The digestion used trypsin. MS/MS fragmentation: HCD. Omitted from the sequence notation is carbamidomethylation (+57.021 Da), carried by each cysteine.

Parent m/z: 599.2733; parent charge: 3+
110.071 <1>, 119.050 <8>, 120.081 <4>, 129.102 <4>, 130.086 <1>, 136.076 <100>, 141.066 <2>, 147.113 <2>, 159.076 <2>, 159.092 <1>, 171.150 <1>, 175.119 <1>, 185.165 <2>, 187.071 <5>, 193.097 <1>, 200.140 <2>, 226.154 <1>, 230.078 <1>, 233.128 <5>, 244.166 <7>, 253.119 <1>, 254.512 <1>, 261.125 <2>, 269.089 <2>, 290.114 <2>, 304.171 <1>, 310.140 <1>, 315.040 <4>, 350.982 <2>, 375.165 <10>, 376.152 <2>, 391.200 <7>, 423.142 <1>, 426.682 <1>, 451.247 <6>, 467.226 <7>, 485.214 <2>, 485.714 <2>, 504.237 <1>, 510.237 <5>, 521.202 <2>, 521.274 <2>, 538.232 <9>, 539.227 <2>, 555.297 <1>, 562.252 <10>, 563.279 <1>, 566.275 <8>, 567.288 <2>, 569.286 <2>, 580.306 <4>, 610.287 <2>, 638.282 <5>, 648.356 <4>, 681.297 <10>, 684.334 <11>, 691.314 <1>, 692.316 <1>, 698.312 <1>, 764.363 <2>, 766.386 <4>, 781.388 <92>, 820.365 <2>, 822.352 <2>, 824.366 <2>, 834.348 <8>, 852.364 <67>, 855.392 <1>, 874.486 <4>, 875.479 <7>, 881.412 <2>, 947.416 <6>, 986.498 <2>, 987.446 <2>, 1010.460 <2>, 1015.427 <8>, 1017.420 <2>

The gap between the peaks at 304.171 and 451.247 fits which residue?
Here the gap is 147.076, a match for phenylalanine (F) with its residue mass of 147.068.

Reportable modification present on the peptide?
No, none.

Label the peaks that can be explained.
147.113	y1 +K
244.166	y2 +P
521.274	y4 +NY
684.334	y5 +Y
781.388	y6 +P
391.200	y6 2+
820.365	y13 2+
304.171	b2 +RF
451.247	b3 +F
566.275	b4 +D
681.297	b5 +D
852.364	b7 +NG
426.682	b7 2+
1015.427	b8 +Y
638.282	b10 2+ +PY
129.102	y1-H2O
130.086	y1-NH3
226.154	y2-H2O
504.237	y4-NH3
764.363	y6-NH3
834.348	b7-H2O
824.366	a7
230.078	int(DN)
233.128	int(YP-CO)
261.125	int(YP)
375.165	int(PYN)
538.232	int(YPYN)
120.081	imm(F)
136.076	imm(Y)

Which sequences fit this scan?
RFFDDNGYPYNYPK [secure, 99%]

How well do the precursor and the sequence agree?
Taking 599.2740 as the calculated m/z, the error equals -1.2 ppm.

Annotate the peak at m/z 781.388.
For m/z 781.388, the assignment is y6: the last 6 residues (PYNYPK), charge 1+.

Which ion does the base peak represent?
m/z 136.076 is assigned as imm(Y), that is, the immonium ion of tyrosine.

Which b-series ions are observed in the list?
b2, b3, b4, b5, b7, b8 and b10.